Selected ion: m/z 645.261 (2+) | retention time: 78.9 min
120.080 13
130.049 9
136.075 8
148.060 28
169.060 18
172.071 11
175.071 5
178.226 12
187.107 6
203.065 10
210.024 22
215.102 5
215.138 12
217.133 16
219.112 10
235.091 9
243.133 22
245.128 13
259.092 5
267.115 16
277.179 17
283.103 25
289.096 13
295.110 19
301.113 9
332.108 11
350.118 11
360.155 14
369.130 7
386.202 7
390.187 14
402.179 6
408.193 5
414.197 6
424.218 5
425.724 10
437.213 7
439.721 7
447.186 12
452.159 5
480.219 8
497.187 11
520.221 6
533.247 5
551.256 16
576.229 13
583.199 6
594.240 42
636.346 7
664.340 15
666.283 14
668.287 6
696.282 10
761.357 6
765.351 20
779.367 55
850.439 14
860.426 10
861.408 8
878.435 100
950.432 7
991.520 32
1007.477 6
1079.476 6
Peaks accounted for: 148.06 is y(1)+, 235.09 is y(2)+, 350.12 is y(3)+, 497.19 is y(4)+, 594.24 is y(5)+, 295.11 is b(2)+, 408.19 is b(3)+, 696.28 is b(6)+, 130.05 is y(1)-H2O+, 332.11 is y(3)-H2O+, 576.23 is y(5)-H2O+, 390.19 is b(3)-H2O+, 267.12 is a(2)+, 668.29 is a(6)+, 289.10 is internal C[+57.0215]GA, 360.16 is internal PFN[+0.9840], 402.18 is internal LC[+57.0215]GA, 447.19 is internal PFN[+0.9840]S, 120.08 is F immonium, 136.08 is Y immonium
Peptide: YMLC[+57.0215]GAPFN[+0.9840]SE
Reliability: almost certain, 99%
Could also be: -
Modifications: carbamidomethylation on C4 and deamidation on N9 | Chemical formula: C56H80N12O19S2 | Monoisotopic mass: 1288.5104 Da | Neutral mass: 1288.507 Da | Residues the ladder does not order: Y1-M2, C4-A6

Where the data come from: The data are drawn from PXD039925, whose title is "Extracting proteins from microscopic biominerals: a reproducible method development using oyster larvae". This one is from Magallana hongkongensis. Experimental condition: material: larval shell; time: larva. Enzyme: trypsin. Instrument = Orbitrap Fusion Lumos; fragmentation = HCD.